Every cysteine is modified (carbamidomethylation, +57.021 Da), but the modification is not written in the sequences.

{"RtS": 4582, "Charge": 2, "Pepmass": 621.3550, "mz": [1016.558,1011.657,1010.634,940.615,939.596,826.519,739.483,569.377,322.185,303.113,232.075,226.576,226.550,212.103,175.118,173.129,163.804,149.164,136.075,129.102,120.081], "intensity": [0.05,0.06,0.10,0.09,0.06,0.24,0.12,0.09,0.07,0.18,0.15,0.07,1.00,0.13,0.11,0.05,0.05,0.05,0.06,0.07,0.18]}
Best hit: ACALSGLAPLLR 99%
Modifications: only the fixed ones
Formula: C54H96N16O15S
Precursor mass error: -0.6 ppm
Share of listed intensity explained: 35%
Bonds covered: 6 of 11
Precursor neutral mass: 1240.695 Da
Assigned peaks:
175.118	y1
232.075	b2
303.113	b3
569.377	y5
739.483	y7
826.519	y8
939.596	y9
1010.634	y10

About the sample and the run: This one is from Fomitopsis pinicola. Digest: trypsin. MS instrument: Orbitrap Exploris 480.